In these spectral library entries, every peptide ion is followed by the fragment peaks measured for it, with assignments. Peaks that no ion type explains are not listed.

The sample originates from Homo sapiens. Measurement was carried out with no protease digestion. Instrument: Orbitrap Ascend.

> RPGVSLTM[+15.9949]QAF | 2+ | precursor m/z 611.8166
120.081 5566 [F immonium]
166.086 4802 [y_1]
237.123 738 [y_2]
347.206 789 [b_7-H2O 2+]
410.252 851 [b_4]
420.725 2059 [b_8-H2O 2+]
429.729 842 [b_8 2+]
497.278 1924 [b_5]
520.275 740 [b_10-H2O 2+]
693.407 839 [b_7-H2O]
708.331 722 [y_6-H2O]
711.414 1981 [b_7]
794.452 1079 [b_8-CH4SO]
858.448 4380 [b_8]
922.506 912 [b_9-CH4SO]
968.500 1627 [b_9-H2O]
986.511 7734 [b_9]
1057.545 10000 [b_10]
Est. probability: 99%

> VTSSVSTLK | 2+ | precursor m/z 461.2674
129.102 2223 [y_1-H2O]
147.113 814 [y_1]
173.129 5398 [a_2]
183.113 1018 [b_2-H2O]
201.124 2541 [b_2]
448.276 1250 [y_4]
634.377 1694 [y_6]
822.451 10000 [y_8]
Est. probability: 99%

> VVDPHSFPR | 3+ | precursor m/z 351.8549
110.071 1966 [H immonium]
120.081 666 [F immonium]
171.149 1527 [a_2]
175.119 663 [y_1]
187.108 325 [VD-CO internal]
199.144 207 [b_2]
207.125 649 [PH-CO internal]
215.104 447 [VD internal]
225.098 475 [HS internal]
235.119 3274 [PH internal]
255.146 844 [y_2-NH3]
272.173 524 [y_2]
313.165 2126 [y_5-H2O 2+]
350.147 197 [DPH internal]
419.207 358 [y_7-H2O 2+]
419.241 1027 [y_3]
428.210 539 [y_7 2+]
488.261 387 [y_4-H2O]
506.273 8594 [y_4]
643.331 10000 [y_5]
722.375 2391 [y_6-H2O]
740.386 8320 [y_6]
Est. probability: 99%

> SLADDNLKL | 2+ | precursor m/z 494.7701
132.102 603 [y_1]
157.134 844 [LA-CO internal]
173.129 9780 [a_2]
185.129 416 [LA internal]
201.123 1271 [b_2]
260.197 972 [y_2]
272.160 300 [b_3]
300.157 877 [LAD internal]
373.282 252 [y_3]
416.142 399 [ADDN internal]
458.187 353 [DDNL internal]
484.203 287 [b_5-H2O]
602.350 713 [y_5]
717.380 1774 [y_6]
770.408 402 [y_7-H2O]
788.415 10000 [y_7]
Est. probability: 99%

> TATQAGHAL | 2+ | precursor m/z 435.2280
110.071 1778 [H immonium]
132.102 1040 [y_1]
145.097 10000 [a_2]
173.092 3390 [b_2]
203.139 747 [y_2]
256.129 544 [b_3-H2O]
266.125 3059 [AGH internal]
337.162 1844 [AGHA internal]
340.201 1817 [y_3]
349.186 1498 [y_7 2+]
397.219 2663 [y_4]
468.257 7375 [y_5]
579.289 3509 [y_6-NH3]
596.315 1913 [y_6]
649.306 2738 [b_7-H2O]
679.353 819 [y_7-H2O]
697.363 9811 [y_7]
750.388 2625 [y_8-H2O]
768.404 1710 [y_8]
Est. probability: 99%